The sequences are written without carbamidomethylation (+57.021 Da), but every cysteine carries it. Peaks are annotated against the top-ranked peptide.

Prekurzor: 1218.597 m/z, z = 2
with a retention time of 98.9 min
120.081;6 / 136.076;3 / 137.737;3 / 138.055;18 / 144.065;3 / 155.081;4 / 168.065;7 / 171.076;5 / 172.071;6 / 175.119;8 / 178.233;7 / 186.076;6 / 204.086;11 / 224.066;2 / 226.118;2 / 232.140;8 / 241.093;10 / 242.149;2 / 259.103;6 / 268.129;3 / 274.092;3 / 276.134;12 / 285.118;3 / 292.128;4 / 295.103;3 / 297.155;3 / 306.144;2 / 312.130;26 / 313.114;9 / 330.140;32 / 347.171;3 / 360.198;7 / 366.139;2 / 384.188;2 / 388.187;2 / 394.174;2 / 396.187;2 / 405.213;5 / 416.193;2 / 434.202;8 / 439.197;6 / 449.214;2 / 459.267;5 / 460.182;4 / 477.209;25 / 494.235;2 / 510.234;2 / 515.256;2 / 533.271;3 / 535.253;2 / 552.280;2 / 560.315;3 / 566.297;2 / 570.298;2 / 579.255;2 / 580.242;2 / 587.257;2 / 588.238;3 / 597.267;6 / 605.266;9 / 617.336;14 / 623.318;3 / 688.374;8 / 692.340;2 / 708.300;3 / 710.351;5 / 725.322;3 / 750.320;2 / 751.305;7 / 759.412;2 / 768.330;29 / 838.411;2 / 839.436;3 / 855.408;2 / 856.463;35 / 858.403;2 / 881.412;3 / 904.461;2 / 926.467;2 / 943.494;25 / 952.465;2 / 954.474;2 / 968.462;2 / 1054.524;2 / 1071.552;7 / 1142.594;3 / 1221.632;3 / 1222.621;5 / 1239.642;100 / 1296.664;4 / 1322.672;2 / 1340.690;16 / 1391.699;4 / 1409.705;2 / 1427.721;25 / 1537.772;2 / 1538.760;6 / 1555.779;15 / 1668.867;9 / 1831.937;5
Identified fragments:
mz,ion
1239.642,y(13)
856.463,y(9)
330.140,b(3)
768.330,b(6)
312.130,b(3)-H2O
943.494,y(10)
477.209,b(4)
1427.721,y(15)
1340.690,y(14)
1555.779,y(16)
617.336,y(6)
276.134,int FQ
241.093,b(2)-H2O
1668.867,y(17)
605.266,b(5)
313.114,b(3)-NH3
232.140,y(2)
688.374,y(7)
175.119,y(1)
434.202,int SAFQ
360.198,y(3)
751.305,b(6)-NH3
1071.552,y(11)
439.197,int FQY
120.081,imm. F
172.071,b(1)
259.103,b(2)
1538.760,y(16)-NH3
1831.937,y(18)
405.213,int QYL
1222.621,y(13)-NH3
459.267,y(4)
460.182,b(4)-NH3
292.128,int QY
1142.594,y(12)
1221.632,y(13)-H2O
881.412,b(7)
533.271,int QYLQ
560.315,y(5)
297.155,int PAQ
588.238,b(5)-NH3
839.436,y(9)-NH3
347.171,int AFQ
136.076,imm. Y
306.144,int SAF
1054.524,y(11)-NH3
384.188,int PAQS
587.257,b(5)-H2O
759.412,y(8)
242.149,int LQ
926.467,y(10)-NH3
552.280,int FQYL
449.214,a(4)
750.320,b(6)-H2O
510.234,int AFQY
1322.672,y(14)-H2O
1537.772,y(16)-H2O
1409.705,y(15)-H2O
Leading candidate: (carb)-QSAFQYLQSTPAQSPAAGTVQGR (90%)
PTMs: carbamylation on the N-terminus; Elemental formula: C104H162N32O36; Calculated monoisotopic mass: 2435.1830 Da; Bond coverage: 22 of 22; Protein: Cartilage intermediate layer protein 1 (CILP, O75339); Residues: 1127-1149; Taxon: Homo sapiens; Residues the ladder does not order: none

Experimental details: The biological source of the sample is Homo sapiens. The study examines newly synthesised proteins in human intervertebral disc tissue to compare young (scoliosis surgery) and aged degenerated discs. Nucleus pulposus and annulus fibrosus explants were cultured ex vivo with heavy arginine and lysine so that only newly made proteins carry the label. The sample: material: annulus fibrosus; treatment: ex vivo explant culture with heavy arginine and lysine in hypoxia (1% oxygen); time: 7 days; medium: arginine- and lysine-free alpha-MEM with 10% dialysed FBS, Arg6 and Lys4. Cleaved with trypsin. Spectra were acquired by HCD fragmentation; the instrument was Orbitrap Fusion Lumos.